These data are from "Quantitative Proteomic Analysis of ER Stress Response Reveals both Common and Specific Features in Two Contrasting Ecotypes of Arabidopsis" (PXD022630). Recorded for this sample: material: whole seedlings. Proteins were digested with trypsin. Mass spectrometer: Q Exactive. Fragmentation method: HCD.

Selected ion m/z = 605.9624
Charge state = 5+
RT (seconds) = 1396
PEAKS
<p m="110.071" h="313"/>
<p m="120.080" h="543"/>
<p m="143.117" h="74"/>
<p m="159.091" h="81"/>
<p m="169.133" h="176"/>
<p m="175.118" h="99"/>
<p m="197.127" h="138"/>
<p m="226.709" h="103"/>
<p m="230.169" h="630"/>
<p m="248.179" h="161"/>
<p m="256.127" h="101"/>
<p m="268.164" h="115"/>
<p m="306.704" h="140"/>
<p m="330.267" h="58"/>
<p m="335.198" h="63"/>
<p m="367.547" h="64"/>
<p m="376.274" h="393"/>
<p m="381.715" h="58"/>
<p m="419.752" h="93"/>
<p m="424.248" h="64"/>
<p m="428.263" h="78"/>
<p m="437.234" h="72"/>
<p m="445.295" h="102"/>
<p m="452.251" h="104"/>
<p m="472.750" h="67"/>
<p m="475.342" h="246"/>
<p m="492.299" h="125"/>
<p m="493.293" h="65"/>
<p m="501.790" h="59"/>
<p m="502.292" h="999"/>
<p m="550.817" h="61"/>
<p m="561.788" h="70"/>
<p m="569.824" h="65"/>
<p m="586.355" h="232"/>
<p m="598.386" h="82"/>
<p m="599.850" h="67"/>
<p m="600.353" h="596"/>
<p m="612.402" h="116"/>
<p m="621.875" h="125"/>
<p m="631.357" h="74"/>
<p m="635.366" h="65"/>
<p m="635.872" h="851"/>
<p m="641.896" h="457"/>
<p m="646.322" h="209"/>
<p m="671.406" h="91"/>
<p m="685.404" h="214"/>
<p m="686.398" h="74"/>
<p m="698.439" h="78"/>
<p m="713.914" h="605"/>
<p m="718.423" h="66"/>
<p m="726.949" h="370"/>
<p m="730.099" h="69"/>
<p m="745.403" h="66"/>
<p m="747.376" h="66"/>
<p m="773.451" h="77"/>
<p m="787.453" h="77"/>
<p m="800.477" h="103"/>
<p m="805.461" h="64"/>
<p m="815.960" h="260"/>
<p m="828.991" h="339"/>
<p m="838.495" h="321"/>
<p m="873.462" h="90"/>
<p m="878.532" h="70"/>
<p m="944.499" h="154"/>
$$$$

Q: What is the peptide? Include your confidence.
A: [+229.1629]-EATDK[+229.1629]PVAVGFGISK[+229.1629]PEHVK[+229.1629]
Confidence: 99%

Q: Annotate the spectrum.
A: {"b_5^2+": 502.292, "b_8^2+": 635.872, "whole tag": 230.169, "b_10^2+": 713.914, "b_7^2+": 600.353, "immonium F": 120.080, "y_7^2+": 641.896, "y_1": 376.274, "y_9^2+": 726.949, "y_11^2+": 828.991, "y_5": 838.495, "immonium H": 110.071, "b_12^2+": 815.960, "y_2": 475.342, "b_9^2+": 685.404, "b_4": 646.322, "internal PV-28": 169.133, "y_3^2+": 306.704, "internal PV": 197.127, "y_3": 612.402, "internal PVA": 268.164, "y_10^2+": 800.477, "internal SK[+229.1629]": 445.295, "y_5^2+": 419.752, "y_7^3+": 428.263, "y_8^2+": 698.439, "b_11^2+": 787.453, "y_12^2+": 878.532, "b_15^3+": 730.099, "internal PVAVG": 424.248, "b_17^3+": 805.461, "b_6^2+": 550.817}